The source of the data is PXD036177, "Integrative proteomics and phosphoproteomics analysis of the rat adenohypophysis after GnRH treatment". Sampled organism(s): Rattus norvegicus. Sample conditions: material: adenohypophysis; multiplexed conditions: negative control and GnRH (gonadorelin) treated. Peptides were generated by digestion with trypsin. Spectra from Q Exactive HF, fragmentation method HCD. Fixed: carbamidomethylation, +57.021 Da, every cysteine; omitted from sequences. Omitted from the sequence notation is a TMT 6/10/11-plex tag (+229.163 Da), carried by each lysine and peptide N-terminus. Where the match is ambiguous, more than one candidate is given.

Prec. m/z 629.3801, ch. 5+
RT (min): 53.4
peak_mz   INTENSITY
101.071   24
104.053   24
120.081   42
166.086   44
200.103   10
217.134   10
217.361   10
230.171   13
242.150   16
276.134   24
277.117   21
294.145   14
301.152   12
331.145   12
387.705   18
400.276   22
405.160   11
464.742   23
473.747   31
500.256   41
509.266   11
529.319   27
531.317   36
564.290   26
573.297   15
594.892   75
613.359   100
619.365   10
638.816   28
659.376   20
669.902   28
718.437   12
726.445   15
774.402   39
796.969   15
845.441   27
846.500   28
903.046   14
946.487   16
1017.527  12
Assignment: FLEVIKPFCVILPEIQKPER
Confidence: 90%
Lower-ranked matches: none in contention
PTMs: only the fixed ones
Theoretical neutral mass: 3141.8597 Da
Mass error: +1.4 ppm
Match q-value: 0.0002
Protein: Protein transport protein Sec61 subunit alpha isoform 1 (Sec61a1, P61621)
Position in protein: 5-24
Organism: Rattus norvegicus
Precursor neutral mass: 3141.864 Da
Assigned peaks: imm(Q) = 101.071, imm(F) = 120.081, tag ion = 230.171, int. PFC = 405.160, b6²⁺ = 594.892, y8²⁺ = 613.359, b3 = 619.365, y9²⁺ = 669.902, b4 = 718.437, y10²⁺ = 726.445, b9²⁺ = 796.969, b10²⁺ = 846.500, b11²⁺ = 903.046